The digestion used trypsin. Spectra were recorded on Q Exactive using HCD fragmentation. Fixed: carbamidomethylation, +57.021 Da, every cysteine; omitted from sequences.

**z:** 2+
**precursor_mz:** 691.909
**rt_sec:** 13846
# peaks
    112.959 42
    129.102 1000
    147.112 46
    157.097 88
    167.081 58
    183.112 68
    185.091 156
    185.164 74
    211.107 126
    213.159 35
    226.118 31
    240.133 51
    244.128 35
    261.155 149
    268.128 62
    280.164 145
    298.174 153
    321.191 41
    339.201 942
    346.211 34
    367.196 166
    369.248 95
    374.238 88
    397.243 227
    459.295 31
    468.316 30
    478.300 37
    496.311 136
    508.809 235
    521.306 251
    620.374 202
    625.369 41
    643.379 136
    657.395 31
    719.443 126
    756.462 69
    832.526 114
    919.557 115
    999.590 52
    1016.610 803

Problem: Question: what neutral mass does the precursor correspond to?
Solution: The expression (m/z − 1.00728) × 2 evaluates to 1381.803 Da.

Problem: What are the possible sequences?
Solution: (-17.03)-QVGVPSLVVFLNK 90%; (-17.03)-QVGVPSIVVFLNK 10%

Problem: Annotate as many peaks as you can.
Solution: 129.102 [y1-H2O], 339.201 [a4], 1016.610 [y9], 521.306 [y4], 508.809 [y9^2], 397.243 [int VPSL], 620.374 [y5], 367.196 [b4], 185.091 [int PS], 298.174 [int PSL], 261.155 [y2], 280.164 [int PSL-H2O], 643.379 [int PSLVVF], 496.311 [int PSLVV], 719.443 [y6], 211.107 [b2], 919.557 [y8], 832.526 [y7], 157.097 [int VG], 374.238 [y3], 185.164 [int LV-CO], 183.112 [a2], 268.128 [b3], 167.081 [int PS-H2O], 999.590 [y9-NH3], 240.133 [a3], 147.112 [y1], 244.128 [y2-NH3], 213.159 [int LV], 346.211 [int VVF], 459.295 [int LVVF]

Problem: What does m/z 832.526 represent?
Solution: The annotation at m/z 832.526 is y7, which stands for the last 7 residues (LVVFLNK), charge 1+.

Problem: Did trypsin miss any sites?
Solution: The peptide contains none.